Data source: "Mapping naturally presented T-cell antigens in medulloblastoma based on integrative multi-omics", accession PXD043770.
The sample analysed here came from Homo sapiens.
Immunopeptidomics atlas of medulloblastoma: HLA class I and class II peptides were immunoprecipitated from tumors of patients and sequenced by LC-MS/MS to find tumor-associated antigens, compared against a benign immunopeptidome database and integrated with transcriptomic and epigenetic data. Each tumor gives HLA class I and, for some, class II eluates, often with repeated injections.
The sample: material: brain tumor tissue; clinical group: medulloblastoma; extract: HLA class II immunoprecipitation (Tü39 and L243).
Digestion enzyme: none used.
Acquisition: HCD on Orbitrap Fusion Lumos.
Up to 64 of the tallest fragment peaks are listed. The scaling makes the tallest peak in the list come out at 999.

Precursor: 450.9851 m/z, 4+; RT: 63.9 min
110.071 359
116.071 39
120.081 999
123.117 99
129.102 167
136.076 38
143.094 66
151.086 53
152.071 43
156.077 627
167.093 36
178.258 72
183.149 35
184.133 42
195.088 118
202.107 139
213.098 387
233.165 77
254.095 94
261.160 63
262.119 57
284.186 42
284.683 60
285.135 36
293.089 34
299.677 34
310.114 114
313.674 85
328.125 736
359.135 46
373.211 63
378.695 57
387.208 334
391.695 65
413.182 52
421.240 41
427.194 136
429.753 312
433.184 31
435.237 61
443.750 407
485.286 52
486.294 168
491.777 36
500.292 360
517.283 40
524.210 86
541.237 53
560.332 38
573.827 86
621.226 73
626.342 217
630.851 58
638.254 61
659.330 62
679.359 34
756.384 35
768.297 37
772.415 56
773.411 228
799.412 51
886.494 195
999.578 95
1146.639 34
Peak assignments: 156.077: y1, 213.098: y2, 328.125: y3, 427.194: y4, 541.237: y5, 626.342: b5, 313.674: b5++, 773.411: b6, 387.208: b6++, 886.494: b7, 443.750: b7++, 999.578: b8, 500.292: b8++, 1146.639: b9, 573.827: b9++, 630.851: b10++, 195.088: y2-H2O, 310.114: y3-H2O, 524.210: y5-NH3, 262.119: y5-H2O++, 638.254: y6-NH3, 756.384: b6-NH3, 378.695: b6-NH3++, 435.237: b7-NH3++, 491.777: b8-NH3++, 679.359: b11-NH3++, 233.165: internal FI-CO, 261.160: internal FI, 285.135: internal FH, 110.071: H immonium, 120.081: F immonium
Assignment: KVNFHFILFNNVDGH, secure
Monoisotopic mass: 1799.9107 Da | Mass error: +0.3 ppm | Bond coverage: 10 of 14 | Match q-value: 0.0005 | Taxon: Homo sapiens | Neutral mass: 1799.911 Da | Residues whose order the peaks leave open: K1-H5